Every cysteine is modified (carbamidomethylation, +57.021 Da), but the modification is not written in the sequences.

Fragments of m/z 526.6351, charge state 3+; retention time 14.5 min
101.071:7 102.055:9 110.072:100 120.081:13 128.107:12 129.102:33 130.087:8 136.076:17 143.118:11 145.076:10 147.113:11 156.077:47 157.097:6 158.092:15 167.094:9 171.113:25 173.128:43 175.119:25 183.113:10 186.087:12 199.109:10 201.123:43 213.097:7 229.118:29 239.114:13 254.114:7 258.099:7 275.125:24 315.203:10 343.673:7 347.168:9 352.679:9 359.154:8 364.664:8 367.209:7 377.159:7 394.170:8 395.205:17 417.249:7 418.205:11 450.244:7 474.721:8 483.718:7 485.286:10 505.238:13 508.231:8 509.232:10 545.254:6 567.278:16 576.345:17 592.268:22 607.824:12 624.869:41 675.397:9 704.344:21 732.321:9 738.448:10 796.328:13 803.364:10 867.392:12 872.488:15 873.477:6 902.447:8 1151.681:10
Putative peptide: VETPPSTKPKPTPAK
Estimated probability: 0.90
Molecular formula: C71H120N18O22 | Monoisotopic mass: 1576.8825 Da | Error: +0.6 ppm | Share of listed intensity explained: 24% | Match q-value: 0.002 | Order taken from the database: V1-E2, P5-K8, P9-T12, P13-A14
Assigned peaks:
101.071 7 n/a
102.055 9 imm E
110.072 100 n/a
120.081 13 n/a
128.107 12 n/a
129.102 33 y(1)-H2O
130.087 8 y(1)-NH3
136.076 17 n/a
143.118 11 n/a
145.076 10 n/a
147.113 11 y(1)
156.077 47 n/a
157.097 6 n/a
158.092 15 n/a
167.094 9 n/a
171.113 25 n/a
173.128 43 n/a
175.119 25 n/a
183.113 10 n/a
186.087 12 n/a
199.109 10 n/a
201.123 43 a(2)
213.097 7 n/a
229.118 29 b(2)
239.114 13 n/a
254.114 7 n/a
258.099 7 n/a
275.125 24 n/a
315.203 10 y(3)
343.673 7 n/a
347.168 9 n/a
352.679 9 n/a
359.154 8 n/a
364.664 8 n/a
367.209 7 n/a
377.159 7 n/a
394.170 8 n/a
395.205 17 n/a
417.249 7 n/a
418.205 11 n/a
450.244 7 n/a
474.721 8 n/a
483.718 7 n/a
485.286 10 n/a
505.238 13 n/a
508.231 8 n/a
509.232 10 n/a
545.254 6 n/a
567.278 16 n/a
576.345 17 y(11)^2
592.268 22 n/a
607.824 12 n/a
624.869 41 y(12)^2
675.397 9 y(13)^2
704.344 21 n/a
732.321 9 n/a
738.448 10 y(7)
796.328 13 n/a
803.364 10 n/a
867.392 12 n/a
872.488 15 n/a
873.477 6 n/a
902.447 8 n/a
1151.681 10 y(11)

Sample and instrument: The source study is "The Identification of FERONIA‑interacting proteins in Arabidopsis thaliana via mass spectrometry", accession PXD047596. Species: Arabidopsis thaliana. The peptides come from proteins digested with trypsin. Fragmentation was carried out by HCD, with Q Exactive HF-X as the instrument.